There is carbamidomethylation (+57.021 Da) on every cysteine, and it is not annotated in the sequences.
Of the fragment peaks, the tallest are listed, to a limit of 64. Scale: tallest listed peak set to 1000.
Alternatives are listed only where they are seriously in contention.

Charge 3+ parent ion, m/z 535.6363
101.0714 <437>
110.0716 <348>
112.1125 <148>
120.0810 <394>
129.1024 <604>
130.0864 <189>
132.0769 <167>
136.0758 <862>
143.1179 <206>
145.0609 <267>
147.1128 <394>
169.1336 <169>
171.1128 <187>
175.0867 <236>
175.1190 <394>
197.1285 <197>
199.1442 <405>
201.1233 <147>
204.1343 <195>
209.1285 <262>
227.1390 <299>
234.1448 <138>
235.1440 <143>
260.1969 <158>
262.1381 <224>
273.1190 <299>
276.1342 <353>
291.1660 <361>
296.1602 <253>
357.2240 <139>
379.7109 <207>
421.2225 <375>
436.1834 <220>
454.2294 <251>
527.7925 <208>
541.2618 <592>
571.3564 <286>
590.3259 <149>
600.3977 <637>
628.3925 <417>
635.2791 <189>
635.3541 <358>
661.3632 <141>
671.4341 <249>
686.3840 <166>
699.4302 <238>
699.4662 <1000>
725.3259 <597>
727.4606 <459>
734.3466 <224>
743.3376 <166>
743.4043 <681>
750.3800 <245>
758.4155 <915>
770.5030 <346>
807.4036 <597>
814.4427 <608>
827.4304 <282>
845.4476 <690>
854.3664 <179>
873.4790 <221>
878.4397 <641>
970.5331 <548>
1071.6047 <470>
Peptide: FRKPVVAGDTLVM(ox)R [very strong]
Mods: oxidation on M13; Elemental formula: C71H121N21O19S; Calculated monoisotopic mass: 1603.8868 Da; Mass error: +0.1 ppm; Neutral mass: 1603.887 Da; Residues whose order the peaks leave open: F1-V5, T10-L11, V12-M13
Labelled peaks: 175.1190 y1, 421.2225 y3, 635.3541 y5, 750.3800 y6, 807.4036 y7, 878.4397 y8, 628.3925 b5, 727.4606 b6, 357.2240 y3-CH4SO, 571.3564 y5-CH4SO, 686.3840 y6-CH4SO, 743.4043 y7-CH4SO, 814.4427 y8-CH4SO, 527.7925 b10-NH3++, 600.3977 a5, 699.4662 a6, 120.0810 Imm-F

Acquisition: The sample was obtained from Nicotiana benthamiana. Recorded for this sample: material: leaf; extract: streptavidin-enriched biotinylated proteins; treatment: biotin labelling; method: Q Exactive HF, top7; pooled peak list. The sample was digested using trypsin. Fragments with a clear isotope pattern were recalculated as singly charged ions.